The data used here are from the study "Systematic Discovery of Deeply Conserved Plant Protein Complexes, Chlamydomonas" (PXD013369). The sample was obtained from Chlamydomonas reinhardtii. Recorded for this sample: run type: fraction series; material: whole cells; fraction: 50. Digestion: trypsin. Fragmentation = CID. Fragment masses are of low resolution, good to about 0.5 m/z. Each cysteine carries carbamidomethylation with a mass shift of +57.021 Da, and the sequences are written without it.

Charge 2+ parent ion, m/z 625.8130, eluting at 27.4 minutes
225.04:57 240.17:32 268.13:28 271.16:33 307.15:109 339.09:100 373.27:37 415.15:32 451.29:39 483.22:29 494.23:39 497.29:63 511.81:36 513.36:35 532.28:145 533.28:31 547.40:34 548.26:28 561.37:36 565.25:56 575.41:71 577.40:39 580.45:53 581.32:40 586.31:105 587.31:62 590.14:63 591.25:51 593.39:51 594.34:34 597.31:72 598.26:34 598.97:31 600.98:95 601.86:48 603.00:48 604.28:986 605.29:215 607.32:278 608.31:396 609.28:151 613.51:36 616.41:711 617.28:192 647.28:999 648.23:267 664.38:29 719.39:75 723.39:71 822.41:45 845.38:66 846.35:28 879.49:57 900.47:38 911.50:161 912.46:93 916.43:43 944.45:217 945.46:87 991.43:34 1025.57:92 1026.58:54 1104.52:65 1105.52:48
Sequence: IRFDDPTVCK
Reliability: near certain, 99%
Error: -0.8 ppm; Intensity explained: 57%; Backbone bonds with an ion: 5 of 9; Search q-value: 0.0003; Source protein: Luc7-like protein (CHLRE_14g621300v5, A0A2K3CY04); Protein's organism: Chlamydomonas reinhardtii; Precursor neutral mass: 1249.611 Da
Peak annotations: 307.15 [y2], 604.28 [y5], 719.39 [y6], 532.28 [b4], 647.28 [b5], 845.38 [b7], 944.45 [b8], 1104.52 [b9], 586.31 [y5-H2O], 916.43 [a8], 616.41 [prec-H2O²⁺], 533.28 [b4 isotope], 605.29 [y5 isotope], 648.23 [b5 isotope], 846.35 [b7 isotope], 945.46 [b8 isotope], 1105.52 [b9 isotope]